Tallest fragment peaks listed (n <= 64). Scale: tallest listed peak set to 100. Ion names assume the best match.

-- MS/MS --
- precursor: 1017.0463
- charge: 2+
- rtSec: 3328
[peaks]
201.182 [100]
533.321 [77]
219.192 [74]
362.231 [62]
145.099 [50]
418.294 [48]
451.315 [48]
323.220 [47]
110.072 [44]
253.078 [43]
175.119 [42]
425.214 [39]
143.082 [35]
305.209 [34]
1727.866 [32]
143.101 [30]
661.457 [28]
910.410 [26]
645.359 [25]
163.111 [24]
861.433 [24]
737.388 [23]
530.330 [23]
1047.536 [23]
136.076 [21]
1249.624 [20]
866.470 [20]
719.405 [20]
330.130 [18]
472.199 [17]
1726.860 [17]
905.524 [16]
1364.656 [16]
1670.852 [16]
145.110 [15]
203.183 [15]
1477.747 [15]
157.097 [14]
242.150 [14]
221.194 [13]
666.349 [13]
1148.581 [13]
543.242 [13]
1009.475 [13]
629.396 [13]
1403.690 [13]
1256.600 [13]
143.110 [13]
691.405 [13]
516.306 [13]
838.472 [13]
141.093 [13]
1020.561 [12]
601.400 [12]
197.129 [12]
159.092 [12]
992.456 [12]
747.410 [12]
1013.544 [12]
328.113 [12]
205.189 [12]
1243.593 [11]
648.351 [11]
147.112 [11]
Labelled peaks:
451.315,y1
661.457,y3
905.524,y5
1020.561,y6
418.294,b1
533.321,b2
719.405,b3
866.470,b4
1013.544,b5
1243.593,b7
691.405,a3
838.472,a4
159.092,W immonium
Best candidate: (itraq8)-IDWFFN(deam)DEPLK(itraq8)
ID confidence: firm, 99%
PTMs: an iTRAQ 8-plex tag on the N-terminus, deamidation on N6 and an iTRAQ 8-plex tag on K11; Matched intensity: 21%; Cleavages seen: 9 of 10; Precursor neutral mass: 2032.078 Da

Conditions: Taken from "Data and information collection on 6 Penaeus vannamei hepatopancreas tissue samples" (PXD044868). The sample was obtained from Penaeus vannamei. Conditions of this sample: material: hepatopancreas; treatment: white spot syndrome virus infection; time: 12 h post infection. Proteins were digested with trypsin. Spectrometer: Q Exactive HF.